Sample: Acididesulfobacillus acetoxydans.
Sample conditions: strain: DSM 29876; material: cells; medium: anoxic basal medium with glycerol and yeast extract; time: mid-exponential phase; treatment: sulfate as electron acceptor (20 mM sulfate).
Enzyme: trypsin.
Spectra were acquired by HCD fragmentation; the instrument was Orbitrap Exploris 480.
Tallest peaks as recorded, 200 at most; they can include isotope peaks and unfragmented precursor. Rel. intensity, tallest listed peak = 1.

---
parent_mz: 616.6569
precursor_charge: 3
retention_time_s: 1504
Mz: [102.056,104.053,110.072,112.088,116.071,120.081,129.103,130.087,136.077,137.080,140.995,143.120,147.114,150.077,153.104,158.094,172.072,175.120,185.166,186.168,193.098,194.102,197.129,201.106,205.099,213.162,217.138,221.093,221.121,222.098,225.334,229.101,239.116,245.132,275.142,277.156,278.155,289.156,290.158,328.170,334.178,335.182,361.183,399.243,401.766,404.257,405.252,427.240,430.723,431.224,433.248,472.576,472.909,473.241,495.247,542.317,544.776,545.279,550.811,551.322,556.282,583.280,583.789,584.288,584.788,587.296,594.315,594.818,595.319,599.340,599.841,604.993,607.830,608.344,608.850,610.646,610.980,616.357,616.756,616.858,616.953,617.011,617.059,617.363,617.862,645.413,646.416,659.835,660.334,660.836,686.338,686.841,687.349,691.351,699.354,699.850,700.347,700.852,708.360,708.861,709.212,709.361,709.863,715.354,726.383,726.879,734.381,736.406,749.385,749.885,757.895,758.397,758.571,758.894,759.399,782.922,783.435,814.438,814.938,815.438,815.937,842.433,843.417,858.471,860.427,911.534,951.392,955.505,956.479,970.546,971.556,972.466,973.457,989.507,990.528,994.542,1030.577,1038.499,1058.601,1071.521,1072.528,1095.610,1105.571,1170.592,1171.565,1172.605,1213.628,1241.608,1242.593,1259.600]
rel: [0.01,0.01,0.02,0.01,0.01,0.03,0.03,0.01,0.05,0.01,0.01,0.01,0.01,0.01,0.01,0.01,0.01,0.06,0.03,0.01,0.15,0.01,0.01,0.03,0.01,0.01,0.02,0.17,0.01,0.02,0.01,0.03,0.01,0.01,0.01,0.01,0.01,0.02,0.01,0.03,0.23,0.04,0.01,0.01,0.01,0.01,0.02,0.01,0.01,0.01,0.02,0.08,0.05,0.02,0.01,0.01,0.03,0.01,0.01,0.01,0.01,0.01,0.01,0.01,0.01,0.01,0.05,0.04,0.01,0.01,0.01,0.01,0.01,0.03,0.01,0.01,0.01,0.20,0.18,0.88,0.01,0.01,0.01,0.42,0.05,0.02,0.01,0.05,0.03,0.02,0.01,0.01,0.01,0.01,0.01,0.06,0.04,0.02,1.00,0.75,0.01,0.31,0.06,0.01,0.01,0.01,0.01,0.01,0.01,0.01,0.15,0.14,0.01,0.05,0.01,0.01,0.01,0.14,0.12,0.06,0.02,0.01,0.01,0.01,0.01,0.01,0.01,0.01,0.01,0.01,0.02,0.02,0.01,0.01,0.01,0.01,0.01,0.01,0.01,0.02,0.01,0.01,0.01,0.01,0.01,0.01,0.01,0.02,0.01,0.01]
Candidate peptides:
#1 GYLVPMVVEQTNRGER [secure]
Chemical formula: C79H130N24O25S
Monoisotopic mass: 1846.9360 Da
Intensity explained: 62%
Cleavages seen: 10 of 15
From protein: ATP-dependent Clp protease proteolytic subunit (clpP, A0A8S0WKV6)
Residues: 2-17
Residues the ladder does not order: G1-Y2, Q10-R13, G14-E15
Fragment annotation: E immonium = 102.056; M immonium = 104.053; R-NH3 immonium = 112.088; Y immonium = 136.077; Y immonium isotope = 137.080; y1-NH3 = 158.094; y1 = 175.120; int(LV-CO) = 185.166; int(LV-CO) isotope = 186.168; a2 = 193.098; a2 isotope = 194.102; int(VP) = 197.129; int(PM-CO) = 201.106; int(LV) = 213.162; b2 = 221.093; b2 isotope = 222.098; int(PM) = 229.101; int(YL) = 277.156; int(VPM) = 328.170; b3 = 334.178; b3 isotope = 335.182; y3 = 361.183; a4 = 405.252; int(VPMV) = 427.240; y7^2+ = 430.723; y7^2+ isotope = 431.224; b4 = 433.248; y8^2+ = 495.247; y9^2+ = 544.776; y9^2+ isotope = 545.279; int(PMVVE) = 556.282; y10^2+ = 594.315; y10^2+ isotope = 594.818; y10^2+ 2nd isotope = 595.319; p-NH3^3+ = 610.980; y11^2+ = 659.835; y11^2+ isotope = 660.334; y11^2+ 2nd isotope = 660.836; y12-H2O^2+ = 699.354; y12-NH3^2+ = 699.850; y12-NH3^2+ isotope = 700.347; y12-NH3^2+ 2nd isotope = 700.852; y12^2+ = 708.360; y12^2+ isotope = 708.861; y12^2+ 2nd isotope = 709.361; y12^2+ 3rd isotope = 709.863; y6-NH3 = 715.354; y13-NH3^2+ = 749.385; y13-NH3^2+ isotope = 749.885; y13^2+ = 757.895; y13^2+ isotope = 758.397; y13^2+ 2nd isotope = 758.894; y13^2+ 3rd isotope = 759.399; y14^2+ = 814.438; y14^2+ isotope = 814.938; y14^2+ 2nd isotope = 815.438; y14^2+ 3rd isotope = 815.937; y7-H2O = 842.433; y7-NH3 = 843.417; y9-NH3 = 1071.521; y9-NH3 isotope = 1072.528; y10-NH3 = 1170.592